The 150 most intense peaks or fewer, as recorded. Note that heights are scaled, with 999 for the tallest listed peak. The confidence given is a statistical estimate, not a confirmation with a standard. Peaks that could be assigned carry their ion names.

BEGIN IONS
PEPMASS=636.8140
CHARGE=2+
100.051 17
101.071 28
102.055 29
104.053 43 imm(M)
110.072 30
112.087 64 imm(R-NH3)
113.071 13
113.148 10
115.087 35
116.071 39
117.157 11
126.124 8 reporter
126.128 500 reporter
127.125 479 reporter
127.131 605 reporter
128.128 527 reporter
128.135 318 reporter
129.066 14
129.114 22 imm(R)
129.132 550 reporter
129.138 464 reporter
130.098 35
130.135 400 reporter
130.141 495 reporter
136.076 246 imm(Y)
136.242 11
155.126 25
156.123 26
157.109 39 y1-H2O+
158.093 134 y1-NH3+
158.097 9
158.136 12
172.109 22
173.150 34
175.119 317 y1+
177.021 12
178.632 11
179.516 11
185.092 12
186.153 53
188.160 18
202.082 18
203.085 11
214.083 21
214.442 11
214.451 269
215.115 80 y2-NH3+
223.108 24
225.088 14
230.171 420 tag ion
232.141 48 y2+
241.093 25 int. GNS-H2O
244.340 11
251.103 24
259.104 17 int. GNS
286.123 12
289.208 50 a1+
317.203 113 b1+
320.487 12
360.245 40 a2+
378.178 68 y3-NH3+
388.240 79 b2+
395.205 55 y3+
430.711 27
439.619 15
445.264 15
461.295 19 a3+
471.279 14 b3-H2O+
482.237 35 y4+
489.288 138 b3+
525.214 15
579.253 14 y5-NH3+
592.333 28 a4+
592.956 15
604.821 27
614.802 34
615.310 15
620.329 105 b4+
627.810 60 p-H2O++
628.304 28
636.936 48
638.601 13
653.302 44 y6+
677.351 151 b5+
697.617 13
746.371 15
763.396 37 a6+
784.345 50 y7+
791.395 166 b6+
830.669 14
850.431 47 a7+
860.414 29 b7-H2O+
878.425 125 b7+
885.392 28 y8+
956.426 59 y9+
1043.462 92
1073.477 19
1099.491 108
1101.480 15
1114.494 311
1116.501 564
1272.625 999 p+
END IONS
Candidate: [+229.1629]-SATMGNSYGR (very high, 99%)
Calculated mass: 1271.6131 Da
Precursor error: +0.3 ppm
Bond coverage: 9 of 9
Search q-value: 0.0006
Source protein: Protein FAM83B (FAM83B, Q5T0W9)
Measured neutral mass: 1271.613 Da
Order not shown by the fragments: none

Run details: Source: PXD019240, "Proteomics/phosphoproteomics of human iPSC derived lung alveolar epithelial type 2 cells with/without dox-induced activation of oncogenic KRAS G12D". Origin (species): Homo sapiens. Conditions of this sample: strain: iPSC line with NKX2-1 GFP and SFTPC tdTomato reporters; material: iPSC-derived alveolar epithelial type 2 cells; genotype: doxycycline-inducible KRAS G12D in AAVS1; extract: whole proteome; tmt mix: doxycycline vs vehicle. The digesting enzyme was trypsin. Analysis was carried out on Q Exactive HF-X. Fragment m/z values are singly charged equivalents where a charge could be assigned, and as recorded otherwise.